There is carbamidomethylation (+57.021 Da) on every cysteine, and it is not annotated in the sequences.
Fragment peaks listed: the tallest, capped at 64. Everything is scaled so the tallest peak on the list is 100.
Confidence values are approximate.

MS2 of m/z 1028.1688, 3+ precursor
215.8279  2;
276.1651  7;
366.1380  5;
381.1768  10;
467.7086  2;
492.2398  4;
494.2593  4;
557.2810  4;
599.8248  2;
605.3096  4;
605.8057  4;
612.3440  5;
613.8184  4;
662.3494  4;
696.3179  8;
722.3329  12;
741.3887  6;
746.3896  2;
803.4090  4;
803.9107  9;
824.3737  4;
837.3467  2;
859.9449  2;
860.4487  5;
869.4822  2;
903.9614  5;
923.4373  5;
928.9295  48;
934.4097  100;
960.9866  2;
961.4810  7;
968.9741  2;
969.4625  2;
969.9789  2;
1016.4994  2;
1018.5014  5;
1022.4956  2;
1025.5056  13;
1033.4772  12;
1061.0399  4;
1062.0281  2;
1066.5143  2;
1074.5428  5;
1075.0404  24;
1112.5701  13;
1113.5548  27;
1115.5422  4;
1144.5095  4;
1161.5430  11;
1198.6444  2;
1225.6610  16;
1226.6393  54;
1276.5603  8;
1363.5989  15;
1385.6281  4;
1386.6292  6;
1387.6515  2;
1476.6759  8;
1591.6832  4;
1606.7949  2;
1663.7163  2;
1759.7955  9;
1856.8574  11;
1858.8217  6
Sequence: LGREGVQ(deam)KEDIPPADLSDQVPDTESETR 98%
Molecular formula: C128H208N36O52
Calculated mass: 3081.4738 Da
Error: +3.5 ppm
Matched intensity: 81%
Order taken from the database: L1-V6, E9-D10, P13-A14, T23-E24, S25-E26, T27-R28
Explained peaks: 934.4097 y8, 1226.6393 b11, 928.9295 y17++, 1113.5548 b10, 1075.0404 b20++, 1363.5989 y12, 1025.5056 b19++, 1033.4772 y9, 722.3329 y6, 1856.8574 y17, 1161.5430 y10, 381.1768 internal PPAD, 803.9107 b15++, 1759.7955 y16, 1276.5603 y11, 1476.6759 y13, 961.4810 b18++, 276.1651 y2, 741.3887 b7, 860.4487 b16++, 612.3440 b6, 903.9614 b17++, 605.8057 b11-NH3++ isotope, 494.2593 internal PPADL, 1144.5095 y10-NH3, 662.3494 b12++, 557.2810 b10++, 1591.6832 y14, 613.8184 b11++, 605.3096 b11-NH3++, 492.2398 y4, 746.3896 b14++, 869.4822 b8, 1198.6444 a11, 467.7086 y8++, 1016.4994 b19-H2O++, 1022.4956 precursor-NH3+++, 1606.7949 b15, 837.3467 y7, 1066.5143 b20-NH3++

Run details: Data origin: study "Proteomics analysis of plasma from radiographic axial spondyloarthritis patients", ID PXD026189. The sample was sourced from Homo sapiens. Conditions of this sample: material: depleted plasma; time: baseline; treatment: none (pre-treatment); clinical group: axial spondyloarthritis, non-responder. The proteins underwent trypsin digestion. What were the spectra measured on? Q Exactive HF.